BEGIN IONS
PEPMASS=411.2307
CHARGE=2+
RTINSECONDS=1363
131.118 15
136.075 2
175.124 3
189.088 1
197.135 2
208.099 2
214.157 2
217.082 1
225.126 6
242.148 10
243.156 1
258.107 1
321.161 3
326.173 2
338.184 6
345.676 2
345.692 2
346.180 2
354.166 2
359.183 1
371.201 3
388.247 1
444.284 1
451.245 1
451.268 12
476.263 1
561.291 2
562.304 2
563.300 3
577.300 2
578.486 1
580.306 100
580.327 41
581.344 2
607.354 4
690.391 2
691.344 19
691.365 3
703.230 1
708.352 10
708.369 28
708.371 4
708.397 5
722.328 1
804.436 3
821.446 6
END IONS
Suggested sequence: IAGEYLR [55%]
Identified fragments:
m/z 451.268: y3
m/z 580.306: y4
m/z 708.369: y6
m/z 242.148: b3
m/z 562.304: y4-H2O
m/z 691.344: y6-NH3
m/z 345.676: y6-H2O 2+
m/z 346.180: y6-NH3 2+
m/z 214.157: a3
m/z 821.446: precursor
m/z 258.107: int(AGE)
m/z 136.075: imm. Y

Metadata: The protease here was trypsin. The peptides were measured on Orbitrap Fusion.